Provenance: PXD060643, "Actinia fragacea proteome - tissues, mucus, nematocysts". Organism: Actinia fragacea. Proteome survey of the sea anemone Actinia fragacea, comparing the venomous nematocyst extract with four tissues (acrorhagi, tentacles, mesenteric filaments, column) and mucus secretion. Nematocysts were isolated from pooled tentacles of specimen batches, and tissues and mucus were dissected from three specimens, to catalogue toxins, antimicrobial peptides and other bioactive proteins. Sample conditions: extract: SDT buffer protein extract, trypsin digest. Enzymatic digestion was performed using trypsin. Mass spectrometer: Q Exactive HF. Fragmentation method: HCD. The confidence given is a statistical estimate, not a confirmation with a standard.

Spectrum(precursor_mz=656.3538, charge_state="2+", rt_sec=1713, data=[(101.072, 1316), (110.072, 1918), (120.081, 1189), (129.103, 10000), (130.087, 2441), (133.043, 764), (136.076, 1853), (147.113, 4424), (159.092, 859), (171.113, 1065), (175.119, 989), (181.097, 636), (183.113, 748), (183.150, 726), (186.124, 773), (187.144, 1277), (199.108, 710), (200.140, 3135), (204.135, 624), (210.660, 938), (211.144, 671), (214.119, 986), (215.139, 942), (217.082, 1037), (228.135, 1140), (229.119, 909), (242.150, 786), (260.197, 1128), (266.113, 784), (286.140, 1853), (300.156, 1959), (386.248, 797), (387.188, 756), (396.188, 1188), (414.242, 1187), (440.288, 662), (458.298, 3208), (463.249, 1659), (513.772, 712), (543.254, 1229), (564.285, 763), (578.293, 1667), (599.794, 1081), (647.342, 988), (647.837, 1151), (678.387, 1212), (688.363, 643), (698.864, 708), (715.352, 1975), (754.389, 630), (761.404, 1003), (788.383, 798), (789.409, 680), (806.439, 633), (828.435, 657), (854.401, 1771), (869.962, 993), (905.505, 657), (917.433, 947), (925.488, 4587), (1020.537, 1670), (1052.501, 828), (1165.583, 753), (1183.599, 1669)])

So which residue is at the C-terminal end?
Lysine, i.e. K.

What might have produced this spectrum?
KYDVQGYPTLK
Posterior probability: 0.99

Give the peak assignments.
y1 (147.113); y2 (260.197); y4 (458.298); y6 (678.387); y7 (806.439); y8 (905.505); y9 (1020.537); y10 (1183.599); b7 (854.401); b9 (1052.501); b10 (1165.583); y1-H2O (129.103); y1-NH3 (130.087); y4-H2O (440.288); y7-NH3 (789.409); parent-H2O^2+ (647.342); parent-NH3^2+ (647.837); immonium Q (101.072); immonium Y (136.076)
Likely also present: LGDTPLHSASWK (2+, m/z 656.34): b2 (171.113); b3 (286.140); b4 (387.188); y5 (578.293); y6 (715.352); y7 (828.435); y8 (925.488)